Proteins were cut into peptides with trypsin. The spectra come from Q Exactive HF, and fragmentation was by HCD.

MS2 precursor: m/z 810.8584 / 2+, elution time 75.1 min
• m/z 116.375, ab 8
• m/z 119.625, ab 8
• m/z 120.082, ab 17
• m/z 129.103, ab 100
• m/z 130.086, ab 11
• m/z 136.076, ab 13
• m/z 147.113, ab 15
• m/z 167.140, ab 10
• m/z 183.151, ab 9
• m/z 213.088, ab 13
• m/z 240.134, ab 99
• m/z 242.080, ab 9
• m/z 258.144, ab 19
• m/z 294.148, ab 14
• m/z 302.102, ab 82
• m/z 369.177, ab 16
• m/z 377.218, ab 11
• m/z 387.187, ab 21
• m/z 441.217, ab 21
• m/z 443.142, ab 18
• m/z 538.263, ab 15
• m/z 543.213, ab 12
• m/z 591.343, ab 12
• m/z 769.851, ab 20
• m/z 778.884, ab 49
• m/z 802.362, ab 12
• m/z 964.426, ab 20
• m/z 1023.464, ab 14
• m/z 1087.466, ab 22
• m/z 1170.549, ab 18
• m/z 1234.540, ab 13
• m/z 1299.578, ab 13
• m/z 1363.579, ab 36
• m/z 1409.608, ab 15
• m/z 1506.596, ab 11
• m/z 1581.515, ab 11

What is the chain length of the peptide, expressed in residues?
The peptide is 13 residues long.

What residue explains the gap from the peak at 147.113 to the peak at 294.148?
It works out to 147.035, which fits methionine (M) with oxidation (residue mass 147.035).

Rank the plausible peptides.
1. EKEFSDDDLTFM(+15.99)K 99%

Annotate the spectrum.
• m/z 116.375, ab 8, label unknown
• m/z 119.625, ab 8, label unknown
• m/z 120.082, ab 17, label immonium F
• m/z 129.103, ab 100, label y1-H2O
• m/z 130.086, ab 11, label y1-NH3
• m/z 136.076, ab 13, label unknown
• m/z 147.113, ab 15, label y1
• m/z 167.140, ab 10, label unknown
• m/z 183.151, ab 9, label unknown
• m/z 213.088, ab 13, label unknown
• m/z 240.134, ab 99, label b2-H2O
• m/z 242.080, ab 9, label unknown
• m/z 258.144, ab 19, label b2
• m/z 294.148, ab 14, label y2
• m/z 302.102, ab 82, label unknown
• m/z 369.177, ab 16, label b3-H2O
• m/z 377.218, ab 11, label y3-CH4SO
• m/z 387.187, ab 21, label b3
• m/z 441.217, ab 21, label y3
• m/z 443.142, ab 18, label unknown
• m/z 538.263, ab 15, label unknown
• m/z 543.213, ab 12, label unknown
• m/z 591.343, ab 12, label unknown
• m/z 769.851, ab 20, label unknown
• m/z 778.884, ab 49, label unknown
• m/z 802.362, ab 12, label unknown
• m/z 964.426, ab 20, label unknown
• m/z 1023.464, ab 14, label y9-CH4SO
• m/z 1087.466, ab 22, label y9
• m/z 1170.549, ab 18, label unknown
• m/z 1234.540, ab 13, label y10
• m/z 1299.578, ab 13, label y11-CH4SO
• m/z 1363.579, ab 36, label y11
• m/z 1409.608, ab 15, label unknown
• m/z 1506.596, ab 11, label unknown
• m/z 1581.515, ab 11, label unknown

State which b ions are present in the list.
b2 and b3.

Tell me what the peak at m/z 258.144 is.
The ion at m/z 258.144 is b2, corresponding to the first 2 residues (EK), charge 1+.

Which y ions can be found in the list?
y1, y2, y3, y9, y10 and y11.